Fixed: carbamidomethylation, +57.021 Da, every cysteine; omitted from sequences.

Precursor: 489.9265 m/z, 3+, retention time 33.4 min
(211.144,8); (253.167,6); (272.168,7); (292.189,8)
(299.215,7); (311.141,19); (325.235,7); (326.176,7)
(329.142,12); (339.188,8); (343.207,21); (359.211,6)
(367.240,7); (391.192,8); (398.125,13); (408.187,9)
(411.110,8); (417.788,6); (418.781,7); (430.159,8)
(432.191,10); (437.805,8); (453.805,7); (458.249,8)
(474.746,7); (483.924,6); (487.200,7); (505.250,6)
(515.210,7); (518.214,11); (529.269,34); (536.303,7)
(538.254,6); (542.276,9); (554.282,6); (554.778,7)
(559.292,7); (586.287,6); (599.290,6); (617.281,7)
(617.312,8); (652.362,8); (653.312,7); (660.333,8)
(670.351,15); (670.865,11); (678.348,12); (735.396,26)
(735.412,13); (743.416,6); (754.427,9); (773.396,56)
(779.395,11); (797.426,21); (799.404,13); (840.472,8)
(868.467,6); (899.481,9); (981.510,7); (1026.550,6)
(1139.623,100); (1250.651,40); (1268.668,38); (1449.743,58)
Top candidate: QAEPLRPFGEAPR (0.99)
PTMs: none
Formula: C65H102N20O19
Precursor error: -3.6 ppm
Bonds covered: 7 of 12
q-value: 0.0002
From protein: Glypican-1 (GPC1, G3X745)
Residues: 195-207
Protein's organism: Bos taurus
Stretches of unproven order: P4-R6, P7-F8, G9-E10, P12-R13
Explained peaks: 211.144 internal-PL | 272.168 y2 | 326.176 y3-NH3 | 329.142 b3 | 339.188 b6-H2O++ | 343.207 y3 | 367.240 internal-PLR | 408.187 b4-H2O | 458.249 internal-RPFG | 483.924 precursor-H2O+++ | 529.269 y5 | 554.282 b10-H2O++ | 554.778 b10-NH3++ | 670.351 y12++ | 678.348 b6-NH3 | 773.396 y7 | 1139.623 y10 | 1250.651 y11-H2O | 1268.668 y11

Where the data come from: The sample was obtained from Bos taurus. Experimental condition: strain: Holstein (donor dams); material: pooled embryos; setting: developed in vivo; time: 8-12 cell stage. Enzyme: trypsin. MS used: timsTOF Pro.